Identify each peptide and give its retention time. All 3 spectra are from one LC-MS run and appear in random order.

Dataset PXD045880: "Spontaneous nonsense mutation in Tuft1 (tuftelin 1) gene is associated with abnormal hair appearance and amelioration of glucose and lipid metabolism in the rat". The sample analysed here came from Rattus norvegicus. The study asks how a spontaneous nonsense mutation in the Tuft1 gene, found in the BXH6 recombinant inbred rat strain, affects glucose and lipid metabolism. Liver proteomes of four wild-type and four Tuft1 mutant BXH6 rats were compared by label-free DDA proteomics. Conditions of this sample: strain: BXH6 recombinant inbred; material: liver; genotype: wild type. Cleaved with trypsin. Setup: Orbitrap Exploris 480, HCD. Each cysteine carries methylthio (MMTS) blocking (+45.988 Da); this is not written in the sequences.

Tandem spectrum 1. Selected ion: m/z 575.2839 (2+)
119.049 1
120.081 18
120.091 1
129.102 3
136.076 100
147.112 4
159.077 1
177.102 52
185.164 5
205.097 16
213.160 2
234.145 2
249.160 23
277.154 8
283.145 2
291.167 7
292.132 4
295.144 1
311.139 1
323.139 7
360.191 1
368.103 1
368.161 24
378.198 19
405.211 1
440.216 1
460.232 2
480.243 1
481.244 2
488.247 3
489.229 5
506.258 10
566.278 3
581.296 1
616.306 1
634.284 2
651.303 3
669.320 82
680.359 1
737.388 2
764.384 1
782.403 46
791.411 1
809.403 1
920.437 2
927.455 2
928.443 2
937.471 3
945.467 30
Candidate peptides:
1. GFYIYQSGSK (confidence 99%)
Assigned peaks: 136.076 immonium Y, 669.320 y6, 177.102 a2, 782.403 y7, 945.467 y8, 368.161 b3, 249.160 int YI-CO, 378.198 y4, 120.081 immonium F, 205.097 b2, 506.258 y5, 277.154 int YI, 291.167 y3, 489.229 y5-NH3, 147.112 y1, 292.132 int YQ, 566.278 precursor-H2O 2+, 488.247 y5-H2O, 129.102 y1-H2O, 234.145 y2, 928.443 y8-NH3, 481.244 b4, 283.145 int FY-CO, 927.455 y8-H2O, 440.216 int YIY, 360.191 y4-H2O, 311.139 int FY, 405.211 int IYQ
Elution time: 51.5 minutes

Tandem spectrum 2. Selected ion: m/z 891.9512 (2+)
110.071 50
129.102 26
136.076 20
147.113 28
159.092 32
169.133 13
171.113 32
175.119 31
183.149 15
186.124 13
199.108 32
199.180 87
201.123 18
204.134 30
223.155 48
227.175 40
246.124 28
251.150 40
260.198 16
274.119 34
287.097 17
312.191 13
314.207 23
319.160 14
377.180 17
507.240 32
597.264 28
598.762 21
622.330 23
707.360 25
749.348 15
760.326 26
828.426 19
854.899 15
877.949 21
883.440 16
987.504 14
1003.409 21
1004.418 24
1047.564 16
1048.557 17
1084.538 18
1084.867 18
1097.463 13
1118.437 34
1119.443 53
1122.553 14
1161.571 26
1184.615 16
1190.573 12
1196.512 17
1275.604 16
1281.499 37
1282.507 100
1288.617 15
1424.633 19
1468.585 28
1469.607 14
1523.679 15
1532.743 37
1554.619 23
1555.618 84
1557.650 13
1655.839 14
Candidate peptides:
1. HIGSINPNCDVVEVIK (confidence 99%)
Assigned peaks: 110.071 immonium H, 223.155 a2, 251.150 b2, 1532.743 y14, 147.113 y1, 1161.571 y10, 129.102 y1-H2O, 622.330 b6, 598.762 b11 2+, 1424.633 b13, 1196.512 b11, 1275.604 y11, 883.440 precursor-NH3 2+, 260.198 y2, 1523.679 b14, 1097.463 b10
Elution time: 81.0 minutes

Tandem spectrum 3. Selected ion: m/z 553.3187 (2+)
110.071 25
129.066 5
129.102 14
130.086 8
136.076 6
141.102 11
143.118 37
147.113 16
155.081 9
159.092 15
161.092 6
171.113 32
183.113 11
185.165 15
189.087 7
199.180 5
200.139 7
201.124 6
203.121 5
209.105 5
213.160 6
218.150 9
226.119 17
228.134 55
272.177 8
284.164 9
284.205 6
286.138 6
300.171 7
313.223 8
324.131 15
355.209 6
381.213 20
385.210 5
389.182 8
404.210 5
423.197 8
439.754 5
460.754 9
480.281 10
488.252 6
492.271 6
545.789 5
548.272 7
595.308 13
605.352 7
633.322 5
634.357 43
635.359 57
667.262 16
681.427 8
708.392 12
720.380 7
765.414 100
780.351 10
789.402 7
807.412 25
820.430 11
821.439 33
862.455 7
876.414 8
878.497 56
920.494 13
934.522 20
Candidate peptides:
1. AGVIGLDVYAK (confidence 99%)
Assigned peaks: 765.414 y7, 878.497 y8, 228.134 b3, 381.213 y3, 147.113 y1, 129.102 y1-H2O, 595.308 y5, 708.392 y6, 480.281 y4, 218.150 y2, 130.086 y1-NH3, 200.139 a3, 136.076 immonium Y, 286.138 int GLD, 201.124 y2-NH3, 385.210 int GLDV, 439.754 y8 2+, 129.066 b2
Elution time: 70.4 minutes